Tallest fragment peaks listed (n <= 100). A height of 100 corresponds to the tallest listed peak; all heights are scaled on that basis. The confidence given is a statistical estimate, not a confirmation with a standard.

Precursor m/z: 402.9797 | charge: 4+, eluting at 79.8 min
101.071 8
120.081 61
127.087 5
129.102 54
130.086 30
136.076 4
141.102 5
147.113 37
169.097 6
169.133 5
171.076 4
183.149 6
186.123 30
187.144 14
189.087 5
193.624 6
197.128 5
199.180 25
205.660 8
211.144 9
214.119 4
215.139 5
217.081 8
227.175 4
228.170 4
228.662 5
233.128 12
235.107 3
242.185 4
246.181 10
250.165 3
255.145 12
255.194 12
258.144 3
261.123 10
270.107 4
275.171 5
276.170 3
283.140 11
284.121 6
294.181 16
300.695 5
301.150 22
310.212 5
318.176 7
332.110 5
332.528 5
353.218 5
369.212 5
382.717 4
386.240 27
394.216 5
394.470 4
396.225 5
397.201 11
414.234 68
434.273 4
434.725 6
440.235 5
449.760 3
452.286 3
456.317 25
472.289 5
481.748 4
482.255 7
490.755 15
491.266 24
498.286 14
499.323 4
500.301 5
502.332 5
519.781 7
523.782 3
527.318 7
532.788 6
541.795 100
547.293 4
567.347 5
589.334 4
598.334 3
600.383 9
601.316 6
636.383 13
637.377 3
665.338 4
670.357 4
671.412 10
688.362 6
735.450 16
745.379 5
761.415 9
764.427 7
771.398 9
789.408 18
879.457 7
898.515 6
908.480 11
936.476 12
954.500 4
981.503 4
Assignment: KGDIITIRTESTFK
Certainty: 99%
Next best: nothing close
Modified residues: none
Mass error: +0.9 ppm
Matched intensity: 56%
Protein: Myelin P2 protein (PMP2, P02689)
Position in protein: 46-59
Organism: Homo sapiens
Marked peaks:
147.11	y1
294.18	y2
482.26	y4
434.73	y7++
491.27	y8++
541.80	y9++
598.33	y10++
186.12	b2
301.15	b3
414.23	b4
527.32	b5
129.10	y1-H2O
130.09	y1-NH3
276.17	y2-H2O
532.79	y9-H2O++
589.33	y10-H2O++
169.10	b2-NH3
283.14	b3-H2O
284.12	b3-NH3
396.23	b4-H2O
386.24	a4
499.32	a5
171.08	internal ST-H2O
187.14	internal IT-CO
189.09	internal ST
197.13	internal IT-H2O
199.18	internal II-CO
215.14	internal IT
217.08	internal ES
227.18	internal II
472.29	internal TIRT
120.08	imm. F

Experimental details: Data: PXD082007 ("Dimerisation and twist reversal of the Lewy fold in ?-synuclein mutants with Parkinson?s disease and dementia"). Sample species: Homo sapiens. Recorded for this sample: material: brain; extract: sarkosyl-insoluble fraction; clinical group: Parkinson's disease; method: label-free LC-MS/MS, Q Exactive Plus. Proteins were digested with trypsin. The fragments were produced by HCD.